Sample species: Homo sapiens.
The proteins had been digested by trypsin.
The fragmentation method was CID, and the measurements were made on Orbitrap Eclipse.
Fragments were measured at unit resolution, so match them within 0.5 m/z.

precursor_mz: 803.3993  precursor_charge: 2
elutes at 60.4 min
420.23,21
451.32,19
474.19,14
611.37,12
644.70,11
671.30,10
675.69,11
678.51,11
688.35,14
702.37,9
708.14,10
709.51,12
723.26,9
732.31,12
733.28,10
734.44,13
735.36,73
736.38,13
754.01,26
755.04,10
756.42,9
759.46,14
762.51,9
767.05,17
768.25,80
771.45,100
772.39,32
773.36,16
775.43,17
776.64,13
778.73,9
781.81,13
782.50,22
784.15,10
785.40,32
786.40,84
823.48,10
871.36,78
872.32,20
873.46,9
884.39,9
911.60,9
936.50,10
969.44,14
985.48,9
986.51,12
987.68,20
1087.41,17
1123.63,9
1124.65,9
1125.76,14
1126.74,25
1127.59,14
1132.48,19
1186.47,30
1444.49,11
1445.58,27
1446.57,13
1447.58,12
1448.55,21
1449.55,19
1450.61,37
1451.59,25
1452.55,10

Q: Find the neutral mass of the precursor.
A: It is 1604.784 Da, since (m/z − 1.00728) × 2 gives that value.

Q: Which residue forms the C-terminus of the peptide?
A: Arginine (R).

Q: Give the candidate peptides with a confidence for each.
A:
- [TMTpro]-DVTDSFYPAMR, 99%

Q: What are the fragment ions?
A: {"b1+": 420.23, "y4+": 474.19, "b4+": 735.36, "b4+ M+1": 736.38, "y7+": 871.36, "y7+ M+1": 872.32, "b6+": 969.44, "y8+": 986.51, "y9+": 1087.41, "b7+": 1132.48, "y10+": 1186.47}

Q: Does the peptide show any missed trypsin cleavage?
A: Missed cleavages: none.

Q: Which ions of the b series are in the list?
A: b1, b4, b6 and b7.